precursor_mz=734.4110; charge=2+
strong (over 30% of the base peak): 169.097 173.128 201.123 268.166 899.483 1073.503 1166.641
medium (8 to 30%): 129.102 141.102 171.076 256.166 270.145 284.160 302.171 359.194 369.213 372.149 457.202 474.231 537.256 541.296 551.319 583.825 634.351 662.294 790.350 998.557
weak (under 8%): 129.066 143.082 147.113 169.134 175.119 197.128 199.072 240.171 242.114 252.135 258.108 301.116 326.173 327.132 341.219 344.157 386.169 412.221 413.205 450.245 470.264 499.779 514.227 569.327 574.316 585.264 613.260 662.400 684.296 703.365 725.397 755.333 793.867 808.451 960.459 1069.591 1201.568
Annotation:
* 147.113 = y1 +K
* 359.194 = y3 +PD
* 574.316 = y5 +SK
* 703.365 = y6 +E
* 899.483 = y8 +PV
* 450.245 = y8++
* 998.557 = y9 +V
* 499.779 = y9++
* 1069.591 = y10 +A
* 1166.641 = y11 +P
* 583.825 = y11++
* 634.351 = y12++ +T
* 201.123 = b2 +SL
* 302.171 = b3 +T
* 470.264 = b5 +PA
* 569.327 = b6 +V
* 129.102 = y1-H2O
* 284.160 = b3-H2O
* 551.319 = b6-H2O
* 173.128 = a2
* 725.397 = prec-H2O++
* 141.102 = internal-PA-CO
* 169.097 = internal-PA
* 169.134 = internal-VP-CO
* 197.128 = internal-VP
* 252.135 = internal-TPA-H2O
* 268.166 = internal-PAV
* 270.145 = internal-TPA
* 326.173 = internal-PVE
* 369.213 = internal-TPAV
* 413.205 = internal-PVES
* 541.296 = internal-PVESK
Peptide matches:
1) SLTPAVPVESKPDK 0.90
Molecular formula: C65H110N16O22
Theoretical neutral mass: 1466.7981 Da
Precursor error: +6.4 ppm
Taxon: Homo sapiens
Observed mass: 1466.807 Da
Residues the ladder does not order: S1-L2, P7-V8, S10-K11, P12-D13

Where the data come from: The sample material stems from Homo sapiens. Recorded for this sample: method: Q Exactive, LC-MS/MS. The proteins had been digested by trypsin. Acquired with HCD fragmentation.